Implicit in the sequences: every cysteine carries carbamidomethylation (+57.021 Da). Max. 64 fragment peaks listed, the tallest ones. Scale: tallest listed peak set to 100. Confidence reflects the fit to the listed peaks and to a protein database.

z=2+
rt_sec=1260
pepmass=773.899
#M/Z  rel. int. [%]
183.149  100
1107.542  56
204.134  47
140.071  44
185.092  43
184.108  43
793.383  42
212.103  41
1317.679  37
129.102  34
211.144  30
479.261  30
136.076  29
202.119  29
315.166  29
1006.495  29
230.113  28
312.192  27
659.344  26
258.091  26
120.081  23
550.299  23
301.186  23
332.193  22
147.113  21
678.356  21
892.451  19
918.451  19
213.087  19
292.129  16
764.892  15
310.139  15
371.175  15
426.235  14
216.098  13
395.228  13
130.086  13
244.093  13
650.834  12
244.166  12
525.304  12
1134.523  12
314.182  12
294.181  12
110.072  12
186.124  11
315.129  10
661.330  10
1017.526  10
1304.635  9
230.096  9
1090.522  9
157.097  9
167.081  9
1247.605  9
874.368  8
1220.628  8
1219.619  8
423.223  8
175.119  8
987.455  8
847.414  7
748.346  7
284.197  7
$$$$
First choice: QTPITNVDQAFQGK [0.99]
Mods: none
Chemical formula: C67H107N19O23
Neutral mass: 1545.783 Da
Order not fixed by the main ion series: Q1-T2
Peaks accounted for:
- 183.149: PI-CO internal
- 1107.542: y10
- 204.134: y2
- 793.383: y7
- 212.103: b2-H2O
- 1317.679: y12
- 129.102: y1-H2O
- 211.144: PI internal
- 479.261: y4
- 202.119: a2
- 315.166: y3-NH3
- 1006.495: y9
- 230.113: b2
- 312.192: TPI internal
- 659.344: y12++
- 120.081: Imm-F
- 550.299: y5
- 332.193: y3
- 147.113: y1
- 678.356: y6
- 892.451: y8
- 213.087: b2-NH3
- 764.892: p-H2O++
- 310.139: b3-NH3
- 426.235: PITN internal
- 216.098: TN internal
- 130.086: y1-NH3
- 244.093: DQ internal
- 650.834: y12-NH3++
- 525.304: PITNV internal
- 314.182: y3-H2O
- 294.181: TPI-H2O internal
- 186.124: y2-H2O
- 315.129: DQA internal
- 661.330: y6-NH3
- 1090.522: y10-NH3
- 1220.628: y11
- 423.223: b4-NH3

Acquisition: Enzyme: trypsin. Acquisition details: instrument Q Exactive, fragmentation HCD.